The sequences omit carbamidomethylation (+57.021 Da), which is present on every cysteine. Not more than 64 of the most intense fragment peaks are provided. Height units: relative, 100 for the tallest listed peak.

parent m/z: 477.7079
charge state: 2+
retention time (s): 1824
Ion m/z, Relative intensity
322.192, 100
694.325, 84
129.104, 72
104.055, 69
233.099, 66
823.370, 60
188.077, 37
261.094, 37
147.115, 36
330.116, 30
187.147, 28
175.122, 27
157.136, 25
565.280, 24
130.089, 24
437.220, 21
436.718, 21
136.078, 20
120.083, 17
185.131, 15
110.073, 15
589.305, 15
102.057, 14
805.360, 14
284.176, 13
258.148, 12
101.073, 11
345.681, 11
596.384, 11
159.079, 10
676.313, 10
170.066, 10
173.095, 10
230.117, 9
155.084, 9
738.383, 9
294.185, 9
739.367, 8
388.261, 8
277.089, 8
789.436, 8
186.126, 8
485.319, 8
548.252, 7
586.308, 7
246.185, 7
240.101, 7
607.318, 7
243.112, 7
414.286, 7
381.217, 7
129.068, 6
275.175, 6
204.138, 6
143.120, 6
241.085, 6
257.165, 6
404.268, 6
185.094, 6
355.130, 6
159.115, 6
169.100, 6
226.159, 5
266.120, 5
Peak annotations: {"y(1) +R": 175.122, "y(2) +F": 322.192, "y(3) +D": 437.220, "y(4) +Q": 565.280, "y(5) +E": 694.325, "y(6) +E": 823.370, "b(2) +ME": 261.094, "y(4)-NH3": 548.252, "y(5)-H2O": 676.313, "y(6)-H2O": 805.360, "a(2)": 233.099, "imm. Q": 101.073, "imm. E": 102.057, "imm. M": 104.055, "imm. F": 120.083}
Best hit: MEEQDFR
Certainty: confident
Not ruled out: -
PTMs: none
Backbone bonds with an ion: 6 of 6
Residues whose order the peaks leave open: none

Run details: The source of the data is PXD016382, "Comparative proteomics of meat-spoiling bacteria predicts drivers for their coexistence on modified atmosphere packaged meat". Recorded for this sample: material: bacterial cells; medium: meat simulation medium; time: exponential growth phase. Protein cleavage by trypsin. MS instrument: Q Exactive HF-X | fragmentation: HCD.